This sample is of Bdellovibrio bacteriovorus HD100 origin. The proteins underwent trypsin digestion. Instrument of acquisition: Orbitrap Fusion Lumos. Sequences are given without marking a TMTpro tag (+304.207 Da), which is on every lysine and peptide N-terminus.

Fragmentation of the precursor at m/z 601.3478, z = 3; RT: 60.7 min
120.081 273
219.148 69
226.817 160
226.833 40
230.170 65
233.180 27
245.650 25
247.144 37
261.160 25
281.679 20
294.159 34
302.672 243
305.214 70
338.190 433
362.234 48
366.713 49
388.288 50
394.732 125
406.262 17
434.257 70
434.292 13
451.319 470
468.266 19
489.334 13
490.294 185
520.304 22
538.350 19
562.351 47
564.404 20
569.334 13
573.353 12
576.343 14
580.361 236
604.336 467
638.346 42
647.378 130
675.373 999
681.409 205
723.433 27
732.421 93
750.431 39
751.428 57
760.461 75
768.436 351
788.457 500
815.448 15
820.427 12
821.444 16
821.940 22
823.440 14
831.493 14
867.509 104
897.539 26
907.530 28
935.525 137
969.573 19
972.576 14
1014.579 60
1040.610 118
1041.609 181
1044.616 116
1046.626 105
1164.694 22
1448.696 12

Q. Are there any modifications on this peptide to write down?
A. No, there is none to report.

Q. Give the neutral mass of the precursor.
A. From (m/z − 1.00728) × 3 we get 1801.022 Da.

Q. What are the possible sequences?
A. GQNAIFVSTEK
Confidence in the match: secure, 99%
Lower-ranked matches: none in contention

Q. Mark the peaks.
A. {"Imm-F": 120.081, "internal FV-CO": 219.148, "internal FV": 247.144, "internal IF": 261.160, "y2-H2O^2": 281.679, "whole tag": 305.214, "b1": 362.234, "y5^2": 434.257, "y1-NH3": 434.292, "y1": 451.319, "b2": 490.294, "y2-H2O": 562.351, "a3": 576.343, "y2": 580.361, "b3": 604.336, "a4": 647.378, "b4": 675.373, "y3": 681.409, "y4-H2O": 750.431, "a5": 760.461, "y4": 768.436, "b5": 788.457, "y5": 867.509, "a6": 907.530, "b6": 935.525, "y6": 1014.579}

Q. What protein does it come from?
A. Glycosyltransferase RgtA/B/C/D-like domain-containing protein (Bd2859, Q6MJC2), residues 471 to 481.

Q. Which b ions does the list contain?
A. b1, b2, b3, b4, b5 and b6.

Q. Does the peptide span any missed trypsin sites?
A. Missed sites: 0.

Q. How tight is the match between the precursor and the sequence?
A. Computed m/z 601.3483, giving -0.8 ppm error.